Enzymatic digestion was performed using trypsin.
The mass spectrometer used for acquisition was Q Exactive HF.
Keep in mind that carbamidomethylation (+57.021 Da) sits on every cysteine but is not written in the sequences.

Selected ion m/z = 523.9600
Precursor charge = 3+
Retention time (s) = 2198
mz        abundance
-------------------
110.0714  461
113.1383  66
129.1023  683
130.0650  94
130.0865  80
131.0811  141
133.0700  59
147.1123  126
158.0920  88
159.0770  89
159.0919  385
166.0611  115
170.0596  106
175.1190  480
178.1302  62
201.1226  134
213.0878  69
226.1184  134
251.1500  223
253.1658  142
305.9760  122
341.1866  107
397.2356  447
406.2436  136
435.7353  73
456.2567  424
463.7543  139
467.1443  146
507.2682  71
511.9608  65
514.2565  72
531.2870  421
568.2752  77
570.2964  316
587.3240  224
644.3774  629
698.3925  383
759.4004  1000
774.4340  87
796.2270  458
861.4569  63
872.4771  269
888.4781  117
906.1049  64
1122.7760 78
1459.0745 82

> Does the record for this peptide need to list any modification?
The answer is no.

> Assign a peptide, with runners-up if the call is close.
1. IRADNKLDINLER, probability 0.99

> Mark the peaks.
  759.4004 y6
  644.3774 y5
  175.1190 y1
  397.2356 b7-H2O++
  456.2567 b4
  531.2870 y4
  698.3925 b6
  570.2964 b5
  872.4771 y7
  253.1658 b2-NH3
  463.7543 b8++
  406.2436 b7++
  341.1866 b6-NH3++
  158.0920 y1-NH3
  514.2565 y4-NH3

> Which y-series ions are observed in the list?
y1, y4, y5, y6 and y7.

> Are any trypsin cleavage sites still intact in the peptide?
Yes, 2; the enzyme did not cut after R2 and K6.